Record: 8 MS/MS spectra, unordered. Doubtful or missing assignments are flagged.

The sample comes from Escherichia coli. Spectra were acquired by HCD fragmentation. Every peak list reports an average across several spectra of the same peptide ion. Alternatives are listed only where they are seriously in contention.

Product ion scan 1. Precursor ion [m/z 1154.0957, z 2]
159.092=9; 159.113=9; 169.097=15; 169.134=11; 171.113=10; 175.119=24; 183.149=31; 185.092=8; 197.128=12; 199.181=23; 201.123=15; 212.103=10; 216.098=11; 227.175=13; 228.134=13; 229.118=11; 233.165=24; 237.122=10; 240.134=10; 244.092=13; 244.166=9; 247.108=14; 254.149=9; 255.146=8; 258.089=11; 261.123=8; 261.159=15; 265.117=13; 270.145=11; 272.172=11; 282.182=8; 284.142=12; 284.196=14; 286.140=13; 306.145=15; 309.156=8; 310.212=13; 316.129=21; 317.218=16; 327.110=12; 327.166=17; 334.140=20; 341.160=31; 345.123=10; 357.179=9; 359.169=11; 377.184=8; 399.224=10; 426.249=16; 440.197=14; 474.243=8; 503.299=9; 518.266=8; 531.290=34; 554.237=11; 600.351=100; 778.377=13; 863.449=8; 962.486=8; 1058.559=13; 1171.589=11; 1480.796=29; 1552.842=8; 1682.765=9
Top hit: YTSVSAFAPIVNPC[+57.0215]SIPWGIK 90%
Annotation: 317.218 y3, 503.299 y4, 600.351 y5, 1171.589 y10, 1480.796 y13, 265.117 b2, 247.108 b2-H2O, 334.140 b3-H2O, 237.122 a2, 282.182 int. API, 306.145 int. SAF, 310.212 int. PIV, 327.110 int. PC[+57.0215]S-H2O, 341.160 int. PWG, 345.123 int. PC[+57.0215]S, 377.184 int. SAFA, 159.092 Imm-W

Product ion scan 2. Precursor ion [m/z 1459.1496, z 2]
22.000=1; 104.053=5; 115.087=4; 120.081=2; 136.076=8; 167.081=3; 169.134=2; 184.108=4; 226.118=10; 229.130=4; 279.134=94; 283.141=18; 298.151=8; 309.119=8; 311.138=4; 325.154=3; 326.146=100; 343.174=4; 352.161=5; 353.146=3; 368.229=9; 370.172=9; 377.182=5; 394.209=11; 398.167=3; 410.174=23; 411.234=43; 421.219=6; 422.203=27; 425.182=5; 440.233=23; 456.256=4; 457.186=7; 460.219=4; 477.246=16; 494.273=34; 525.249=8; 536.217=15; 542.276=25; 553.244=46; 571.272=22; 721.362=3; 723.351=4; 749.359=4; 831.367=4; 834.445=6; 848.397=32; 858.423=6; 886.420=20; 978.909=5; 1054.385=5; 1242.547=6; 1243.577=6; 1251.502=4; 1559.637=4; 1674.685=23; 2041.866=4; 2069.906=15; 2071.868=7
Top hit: YFNPVGAHPSGDMGEDPQGIPNNLMPY 90%
Annotation: 279.134 y2, 410.174 y3, 848.397 y7, 311.138 b2, 425.182 b3, 749.359 b7, 886.420 b8, 1242.547 b12, 1674.685 b16, 978.909 b19^2+, 2069.906 b20, 831.367 y7-NH3, 283.141 a2, 721.362 a7, 858.423 a8, 326.146 int. PNN, 398.167 int. DPQG, 104.053 Imm-M, 120.081 Imm-F, 136.076 Imm-Y

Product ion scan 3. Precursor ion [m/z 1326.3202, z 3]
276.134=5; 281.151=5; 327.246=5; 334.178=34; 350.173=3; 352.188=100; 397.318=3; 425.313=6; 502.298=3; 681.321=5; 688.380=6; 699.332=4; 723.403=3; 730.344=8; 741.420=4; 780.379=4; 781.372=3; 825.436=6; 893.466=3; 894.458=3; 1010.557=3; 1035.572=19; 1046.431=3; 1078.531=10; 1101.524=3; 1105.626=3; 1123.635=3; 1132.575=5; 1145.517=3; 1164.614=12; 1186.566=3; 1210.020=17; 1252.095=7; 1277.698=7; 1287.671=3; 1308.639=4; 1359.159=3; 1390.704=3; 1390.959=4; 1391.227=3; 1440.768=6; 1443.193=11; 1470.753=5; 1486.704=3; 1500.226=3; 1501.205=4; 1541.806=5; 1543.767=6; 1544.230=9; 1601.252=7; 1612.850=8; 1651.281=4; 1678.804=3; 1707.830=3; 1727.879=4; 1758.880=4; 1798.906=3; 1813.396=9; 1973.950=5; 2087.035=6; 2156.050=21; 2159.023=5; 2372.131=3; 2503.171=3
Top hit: YRVILVN[+0.9840]SNP[+15.9949]ATIM[+15.9949]TDPEMADATYIEPIHWEVVR 75%; else YRVILVN[+0.9840]SNPATIM[+15.9949]TDPEM[+15.9949]ADATYIEPIHWEVVR 5%; else YRVILVNSN[+0.9840]PATIM[+15.9949]TDPEM[+15.9949]ADATYIEPIHWEVVR 5%
Localization is not certain.
Annotation for the leading candidate: 502.298 y4, 688.380 y5, 825.436 y6, 1035.572 y8, 1164.614 y9, 1277.698 y10, 1440.768 y11, 1541.806 y12, 1612.850 y13, 1727.879 y14, 1798.906 y15, 2156.050 y18, 1078.531 y18^2+, 2372.131 y20, 1186.566 y20^2+, 425.313 int. VILV

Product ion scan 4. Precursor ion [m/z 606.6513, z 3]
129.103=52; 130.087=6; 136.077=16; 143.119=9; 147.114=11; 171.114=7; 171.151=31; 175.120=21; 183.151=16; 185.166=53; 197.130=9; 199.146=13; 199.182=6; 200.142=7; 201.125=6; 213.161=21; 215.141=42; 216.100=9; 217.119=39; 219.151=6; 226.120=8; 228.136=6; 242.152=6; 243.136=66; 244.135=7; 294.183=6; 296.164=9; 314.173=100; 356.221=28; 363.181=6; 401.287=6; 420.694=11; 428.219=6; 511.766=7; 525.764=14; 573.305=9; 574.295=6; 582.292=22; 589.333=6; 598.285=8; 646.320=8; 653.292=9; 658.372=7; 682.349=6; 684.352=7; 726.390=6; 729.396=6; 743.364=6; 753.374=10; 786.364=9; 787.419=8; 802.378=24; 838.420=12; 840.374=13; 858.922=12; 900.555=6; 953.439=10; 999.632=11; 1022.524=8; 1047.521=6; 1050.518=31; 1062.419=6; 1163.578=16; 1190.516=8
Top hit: VVNTLGAPIDGKGPLDHD 90%
Annotation: 653.292 y6, 838.420 y8, 953.439 y9, 1163.578 y11, 582.292 y11^2+, 646.320 y13^2+, 199.146 b2, 296.164 b3-NH3, 171.151 a2

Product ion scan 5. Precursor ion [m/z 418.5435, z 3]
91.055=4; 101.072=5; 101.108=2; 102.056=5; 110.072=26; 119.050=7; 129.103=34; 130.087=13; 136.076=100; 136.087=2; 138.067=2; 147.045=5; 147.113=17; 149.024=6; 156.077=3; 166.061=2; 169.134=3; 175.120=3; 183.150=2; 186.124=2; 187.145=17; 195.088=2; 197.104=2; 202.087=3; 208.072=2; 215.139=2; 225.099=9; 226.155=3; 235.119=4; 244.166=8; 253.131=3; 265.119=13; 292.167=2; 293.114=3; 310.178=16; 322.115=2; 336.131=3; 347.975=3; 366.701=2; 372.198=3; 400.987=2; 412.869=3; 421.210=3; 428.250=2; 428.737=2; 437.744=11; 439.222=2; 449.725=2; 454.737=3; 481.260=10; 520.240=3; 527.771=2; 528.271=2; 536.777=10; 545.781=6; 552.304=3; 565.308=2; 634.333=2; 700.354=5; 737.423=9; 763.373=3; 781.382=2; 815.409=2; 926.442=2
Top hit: YESHGKLEYK 99%
Annotation: 147.113 y1, 310.178 y2, 439.222 y3, 552.304 y4, 737.423 y6, 437.744 y7^2+, 481.260 y8^2+, 545.781 y9^2+, 293.114 b2, 815.409 b7, 129.103 y1-H2O, 130.087 y1-NH3, 292.167 y2-H2O, 421.210 y3-H2O, 428.737 y7-H2O^2+, 536.777 y9-H2O^2+, 926.442 b8-H2O, 265.119 a2, 412.869 p-NH3^3+, 186.124 int. GK, 195.088 int. HG, 197.104 int. SH-CO, 225.099 int. SH, 428.250 int. GKLE, 101.108 Imm-K, 102.056 Imm-E, 110.072 Imm-H, 136.076 Imm-Y

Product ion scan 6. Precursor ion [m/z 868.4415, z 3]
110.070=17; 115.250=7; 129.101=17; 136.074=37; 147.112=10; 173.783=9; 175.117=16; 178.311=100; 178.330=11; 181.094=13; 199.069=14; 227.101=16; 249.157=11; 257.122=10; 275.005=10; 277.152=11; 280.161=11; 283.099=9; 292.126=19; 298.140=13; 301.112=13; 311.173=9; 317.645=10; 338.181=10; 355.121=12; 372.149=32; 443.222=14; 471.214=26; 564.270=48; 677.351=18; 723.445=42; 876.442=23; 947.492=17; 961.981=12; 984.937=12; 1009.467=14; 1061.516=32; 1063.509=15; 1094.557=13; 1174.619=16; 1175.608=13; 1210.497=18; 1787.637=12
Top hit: YQPQDATTNPSLILNAAQIPEYR 90%
Annotation: 175.117 y1, 338.181 y2, 564.270 y4, 677.351 y5, 876.442 y7, 947.492 y8, 1061.516 y9, 1174.619 y10, 292.126 b2, 372.149 b3-NH3, 257.122 int. NAA, 136.074 Imm-Y, 1175.608 y10 iso1

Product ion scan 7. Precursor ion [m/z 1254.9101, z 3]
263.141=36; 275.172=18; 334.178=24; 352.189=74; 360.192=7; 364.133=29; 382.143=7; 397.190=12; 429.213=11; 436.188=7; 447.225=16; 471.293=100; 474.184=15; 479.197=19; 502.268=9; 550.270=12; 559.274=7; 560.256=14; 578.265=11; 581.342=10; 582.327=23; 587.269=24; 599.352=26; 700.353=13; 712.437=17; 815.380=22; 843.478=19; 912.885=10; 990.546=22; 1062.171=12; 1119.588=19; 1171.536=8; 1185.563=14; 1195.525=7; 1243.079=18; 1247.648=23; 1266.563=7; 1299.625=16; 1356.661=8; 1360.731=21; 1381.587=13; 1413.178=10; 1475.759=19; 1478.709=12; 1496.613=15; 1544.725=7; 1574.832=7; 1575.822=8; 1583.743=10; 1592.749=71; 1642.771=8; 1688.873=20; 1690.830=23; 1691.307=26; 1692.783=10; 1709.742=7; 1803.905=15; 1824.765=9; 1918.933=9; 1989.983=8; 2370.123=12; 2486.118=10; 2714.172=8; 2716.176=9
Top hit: YSMPVPMMN[+0.9840]IIN[+0.9840]GGEHADN[+0.9840]NVDIQEFMIQPVGAK 65%; else YSMPVPMMN[+0.9840]IIN[+0.9840]GGEHADNN[+0.9840]VDIQEFMIQPVGAK 30%
Localization is not certain.
Annotation for the leading candidate: 275.172 y3, 471.293 y5, 599.352 y6, 712.437 y7, 843.478 y8, 990.546 y9, 1119.588 y10, 1247.648 y11, 1360.731 y12, 1475.759 y13, 1574.832 y14, 1688.873 y15, 1803.905 y16, 1918.933 y17, 2370.123 y22, 1185.563 y22^2+, 1243.079 y23^2+, 1299.625 y24^2+, 1544.725 y28^2+, 1642.771 y30^2+, 1691.307 y31^2+, 1171.536 y32^3+, 382.143 b3, 479.197 b4, 578.265 b5, 582.327 y6-NH3, 364.133 b3-H2O, 560.256 b5-H2O, 550.270 a5, 1575.822 y14 iso1

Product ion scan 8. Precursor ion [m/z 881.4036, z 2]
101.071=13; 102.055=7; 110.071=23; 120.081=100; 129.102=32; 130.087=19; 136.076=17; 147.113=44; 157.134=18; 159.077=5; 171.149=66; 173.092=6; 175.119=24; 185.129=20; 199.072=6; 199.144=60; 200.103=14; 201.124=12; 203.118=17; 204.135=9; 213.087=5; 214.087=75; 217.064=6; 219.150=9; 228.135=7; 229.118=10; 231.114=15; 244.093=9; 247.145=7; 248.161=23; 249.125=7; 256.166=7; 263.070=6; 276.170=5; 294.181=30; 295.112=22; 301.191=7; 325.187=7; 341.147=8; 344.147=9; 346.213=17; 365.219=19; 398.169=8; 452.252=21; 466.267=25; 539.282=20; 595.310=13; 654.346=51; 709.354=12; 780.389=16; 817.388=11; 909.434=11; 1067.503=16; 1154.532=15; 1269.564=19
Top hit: VVFM[+15.9949]N[+0.9840]SGTEANETAFK 99%
Annotation: 147.113 y1, 294.181 y2, 365.219 y3, 466.267 y4, 595.310 y5, 709.354 y6, 780.389 y7, 909.434 y8, 1067.503 y10, 1154.532 y11, 1269.564 y12, 199.144 b2, 346.213 b3, 129.102 y1-H2O, 130.087 y1-NH3, 276.170 y2-H2O, 171.149 a2, 159.077 int. GT, 173.092 int. TA, 219.150 int. VF-CO, 244.093 int. NE, 247.145 int. VF, 263.070 int. M[+15.9949]N[+0.9840], 295.112 int. FM[+15.9949], 102.055 Imm-E, 120.081 Imm-F